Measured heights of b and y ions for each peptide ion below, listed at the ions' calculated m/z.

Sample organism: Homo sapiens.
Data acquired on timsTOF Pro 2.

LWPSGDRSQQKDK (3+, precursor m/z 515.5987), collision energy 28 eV
300.171/28 = b2, 502.760/14 = y8++, 518.293/20 = y4, 574.786/23 = y10++, 623.313/100 = y11++, 646.352/7 = y5, 716.352/14 = y12++, 889.485/15 = y7,
1148.565/24 = y10

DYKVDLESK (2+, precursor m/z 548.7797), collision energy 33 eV
234.145/97 = y2, 363.187/88 = y3, 591.298/51 = y5, 621.288/10 = b5, 690.367/100 = y6, 734.372/83 = b6, 818.462/73 = y7, 950.447/28 = b8

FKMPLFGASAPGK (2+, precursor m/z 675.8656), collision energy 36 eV
276.171/40 = b2, 301.187/51 = y3, 407.211/94 = b3, 459.256/47 = y5, 504.264/37 = b4, 587.315/65 = y7, 617.348/33 = b5, 734.383/29 = y8,
764.416/31 = b6, 847.467/21 = y9, 944.520/100 = y10, 1050.544/22 = b10, 1075.560/60 = y11, 1203.655/68 = y12

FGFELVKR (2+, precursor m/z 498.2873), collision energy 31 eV
402.282/68 = y3, 481.208/89 = b4, 515.366/36 = y4, 594.292/8 = b5, 644.409/100 = y5, 791.477/61 = y6, 848.499/49 = y7

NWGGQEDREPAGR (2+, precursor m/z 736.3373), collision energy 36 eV
400.230/94 = y4, 529.273/67 = y5, 787.301/61 = b7, 943.402/100 = b8, 1057.502/49 = y9, 1072.444/41 = b9, 1297.556/48 = b12

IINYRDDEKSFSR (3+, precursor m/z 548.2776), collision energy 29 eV
377.198/100 = y6++, 496.251/59 = y4, 651.807/88 = y10++, 708.829/58 = y11++, 753.389/64 = y6, 765.371/42 = y12++, 775.410/43 = b6, 890.437/32 = b7

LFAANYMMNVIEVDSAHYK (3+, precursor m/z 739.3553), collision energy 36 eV
261.160/39 = b2, 332.197/68 = b3, 403.234/42 = b4, 410.203/61 = y7++, 447.235/29 = y3, 517.277/21 = b5, 518.272/37 = y4, 531.267/100 = y9++,
605.304/28 = y5, 703.343/55 = y12++, 720.331/44 = y6, 768.863/55 = y13++, 811.381/25 = b7, 819.400/46 = y7, 850.395/69 = y14++, 907.416/56 = y15++,
942.421/27 = b8, 942.935/34 = y16++, 948.442/50 = y8, 978.453/34 = y17++, 1051.987/45 = y18++, 1056.464/35 = b9, 1061.526/55 = y9, 1155.533/29 = b10,
1160.595/41 = y10, 1268.617/23 = b11, 1274.638/17 = y11, 1397.659/5 = b12, 1536.719/12 = y13

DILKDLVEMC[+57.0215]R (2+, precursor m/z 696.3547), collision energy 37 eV
229.118/100 = b2, 335.150/43 = y2, 342.202/34 = b3, 466.190/45 = y3, 470.297/27 = b4, 585.324/28 = b5, 595.233/35 = y4, 694.301/47 = y5,
698.408/40 = b6, 797.477/47 = b7, 807.385/43 = y6, 922.412/80 = y7, 926.519/33 = b8, 1050.507/64 = y8, 1163.591/47 = y9

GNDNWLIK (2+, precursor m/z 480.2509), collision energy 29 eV
260.197/63 = y2, 373.281/33 = y3, 559.360/67 = y4, 587.221/40 = b5, 673.403/40 = y5, 700.305/14 = b6, 788.430/100 = y6

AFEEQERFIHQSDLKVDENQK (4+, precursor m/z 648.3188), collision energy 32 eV
275.171/53 = y2, 430.727/60 = y7++, 487.269/24 = y8++, 518.257/58 = y4, 519.238/69 = b8++, 588.299/61 = y10++, 633.284/43 = y5, 644.309/86 = b10++,
652.328/57 = y11++, 708.339/74 = b11++, 720.857/57 = y12++, 732.352/45 = y6, 809.368/46 = b13++, 860.447/45 = y7, 865.910/45 = b14++, 929.958/79 = b15++,
973.531/66 = y8, 993.506/100 = y16++, 1037.469/29 = b8, 1057.535/59 = y17++, 1088.558/53 = y9, 1150.553/41 = b9, 1175.590/26 = y10, 1186.578/39 = y19++,
1287.612/33 = b10

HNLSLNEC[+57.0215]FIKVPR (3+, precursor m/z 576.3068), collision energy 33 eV
252.109/63 = b2, 272.172/27 = y2, 452.225/34 = b4, 499.335/42 = y4, 558.251/25 = b9++, 565.309/33 = b5, 581.805/100 = y9++, 612.419/51 = y5,
679.352/79 = b6, 681.864/65 = y11++, 738.406/74 = y12++, 759.488/41 = y6, 795.427/48 = y13++, 808.395/24 = b7, 919.518/23 = y7, 1162.604/17 = y9